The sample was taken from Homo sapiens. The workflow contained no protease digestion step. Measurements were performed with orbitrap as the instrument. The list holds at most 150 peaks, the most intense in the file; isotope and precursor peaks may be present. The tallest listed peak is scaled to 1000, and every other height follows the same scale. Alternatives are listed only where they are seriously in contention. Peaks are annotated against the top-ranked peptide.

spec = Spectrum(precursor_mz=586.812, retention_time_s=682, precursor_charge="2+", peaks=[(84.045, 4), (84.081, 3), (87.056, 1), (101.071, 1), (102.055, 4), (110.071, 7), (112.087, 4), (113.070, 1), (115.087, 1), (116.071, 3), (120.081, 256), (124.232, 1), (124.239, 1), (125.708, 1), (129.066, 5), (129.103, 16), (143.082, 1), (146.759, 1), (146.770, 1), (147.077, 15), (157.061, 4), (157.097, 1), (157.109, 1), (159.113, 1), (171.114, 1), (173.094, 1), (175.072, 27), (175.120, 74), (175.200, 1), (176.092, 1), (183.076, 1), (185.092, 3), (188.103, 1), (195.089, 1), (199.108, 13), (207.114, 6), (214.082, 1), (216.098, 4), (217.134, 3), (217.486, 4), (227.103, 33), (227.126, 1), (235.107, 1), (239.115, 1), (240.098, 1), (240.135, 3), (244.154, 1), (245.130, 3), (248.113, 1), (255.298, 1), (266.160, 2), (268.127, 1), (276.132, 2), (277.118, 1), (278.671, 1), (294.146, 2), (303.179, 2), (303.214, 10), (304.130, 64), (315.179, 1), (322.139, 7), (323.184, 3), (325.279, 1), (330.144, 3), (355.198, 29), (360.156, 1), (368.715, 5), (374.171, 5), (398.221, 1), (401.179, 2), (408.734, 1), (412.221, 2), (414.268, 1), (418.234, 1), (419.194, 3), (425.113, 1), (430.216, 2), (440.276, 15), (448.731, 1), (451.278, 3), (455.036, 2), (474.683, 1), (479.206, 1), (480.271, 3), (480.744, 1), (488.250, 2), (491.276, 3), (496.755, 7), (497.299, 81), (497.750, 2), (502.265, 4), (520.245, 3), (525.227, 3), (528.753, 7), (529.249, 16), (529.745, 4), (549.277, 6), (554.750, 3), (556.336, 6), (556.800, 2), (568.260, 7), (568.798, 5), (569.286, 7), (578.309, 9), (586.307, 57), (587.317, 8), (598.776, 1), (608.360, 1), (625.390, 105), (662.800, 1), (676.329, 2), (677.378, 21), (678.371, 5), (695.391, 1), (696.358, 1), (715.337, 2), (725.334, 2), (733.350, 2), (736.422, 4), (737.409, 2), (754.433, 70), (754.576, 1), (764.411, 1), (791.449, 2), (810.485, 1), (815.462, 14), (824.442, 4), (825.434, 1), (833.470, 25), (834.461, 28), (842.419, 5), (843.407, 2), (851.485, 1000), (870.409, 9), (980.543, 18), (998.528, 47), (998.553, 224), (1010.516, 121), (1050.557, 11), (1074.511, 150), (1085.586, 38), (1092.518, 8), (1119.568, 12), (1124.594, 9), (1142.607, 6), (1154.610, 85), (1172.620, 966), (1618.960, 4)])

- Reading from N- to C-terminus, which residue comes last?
  R = arginine.

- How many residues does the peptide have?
  Number of residues: 10.

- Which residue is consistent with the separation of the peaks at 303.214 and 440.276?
  The residue matching the gap of 137.062 is histidine (H), residue mass 137.059.

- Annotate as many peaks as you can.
  175.120 is y1 +R, 303.214 is y2 +K, 440.276 is y3 +H, 497.299 is y4 +G, 625.390 is y5 +K, 754.433 is y6 +E, 851.485 is y7 +P, 998.553 is y8 +F, 1085.586 is y9 +S, 175.072 is b2 +SS, 322.139 is b3 +F, 419.194 is b4 +P, 676.329 is b6 +EK, 733.350 is b7 +G, 870.409 is b8 +H, 157.109 is y1-H2O, 480.271 is y4-NH3, 608.360 is y5-NH3, 736.422 is y6-H2O, 737.409 is y6-NH3, 368.715 is y6-H2O(2+), 833.470 is y7-H2O, 834.461 is y7-NH3, 980.543 is y8-H2O, 157.061 is b2-H2O, 304.130 is b3-H2O, 401.179 is b4-H2O, 715.337 is b7-H2O, 147.077 is a2, 294.146 is a3, 842.419 is a8, 1172.620 is parent, 195.089 is GH internal, 199.108 is PE-CO internal, 207.114 is SF-CO internal, 217.134 is FP-CO internal, 227.103 is PE internal, 235.107 is SF internal, 245.130 is FP internal, 266.160 is HK internal, 323.184 is KGH internal, 355.198 is PEK internal, 374.171 is FPE internal, 412.221 is PEKG internal, 451.278 is KGHK internal, 502.265 is FPEK internal, 549.277 is PEKGH internal, 677.378 is PEKGHK internal, 84.045 is immonium E-H2O, 84.081 is immonium K-NH3, 102.055 is immonium E, 110.071 is immonium H, 112.087 is immonium R-NH3, 120.081 is immonium F

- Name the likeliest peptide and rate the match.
  #1 SSFPEKGHKR - secure, 99%

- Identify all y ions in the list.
  y1, y2, y3, y4, y5, y6, y7, y8 and y9.

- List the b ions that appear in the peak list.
  b2, b3, b4, b6, b7 and b8.